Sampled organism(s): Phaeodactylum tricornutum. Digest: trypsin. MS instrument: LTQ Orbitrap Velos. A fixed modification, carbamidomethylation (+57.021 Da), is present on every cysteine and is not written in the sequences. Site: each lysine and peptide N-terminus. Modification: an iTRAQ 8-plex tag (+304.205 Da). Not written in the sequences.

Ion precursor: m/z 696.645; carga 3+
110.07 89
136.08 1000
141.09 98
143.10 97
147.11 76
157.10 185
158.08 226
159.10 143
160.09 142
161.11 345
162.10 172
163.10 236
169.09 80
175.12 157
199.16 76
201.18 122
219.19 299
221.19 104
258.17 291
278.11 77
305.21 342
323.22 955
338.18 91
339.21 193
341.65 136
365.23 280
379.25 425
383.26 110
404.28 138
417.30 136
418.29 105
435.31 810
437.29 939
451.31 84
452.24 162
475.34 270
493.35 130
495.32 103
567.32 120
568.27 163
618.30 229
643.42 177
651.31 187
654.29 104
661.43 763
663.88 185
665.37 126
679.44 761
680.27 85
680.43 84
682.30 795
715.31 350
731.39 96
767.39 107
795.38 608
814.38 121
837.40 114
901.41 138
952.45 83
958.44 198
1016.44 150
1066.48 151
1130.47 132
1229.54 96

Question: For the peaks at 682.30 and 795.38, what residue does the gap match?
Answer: Spacing 113.08 -> leucine or isoleucine (L/I), residue mass 113.08.

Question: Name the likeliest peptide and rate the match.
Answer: M(ox)DDIYNDSVM(ox)ETYR, probability 99%

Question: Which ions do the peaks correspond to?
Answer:
136.08: Imm-Y
175.12: y1
305.21: intact tag
338.18: y2
452.24: b1
568.27: y4
618.30: b3-CH4SO
651.31: y5-CH4SO
654.29: a3
682.30: b3
715.31: y5
731.39: b4-CH4SO
767.39: a4
795.38: b4
814.38: y6
837.40: y7-CH4SO
901.41: y7
958.44: b5
1016.44: y8
1066.48: y9-CH4SO
1130.47: y9
1229.54: y10-CH4SO

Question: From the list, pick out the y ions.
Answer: y1, y2, y4, y5, y6, y7, y8 and y9.

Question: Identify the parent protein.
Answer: Myosin motor domain-containing protein (PTTT1_LOCUS9249, A0A8J9X1J1), residues 127 to 140.

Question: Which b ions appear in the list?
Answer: b1, b3, b4 and b5.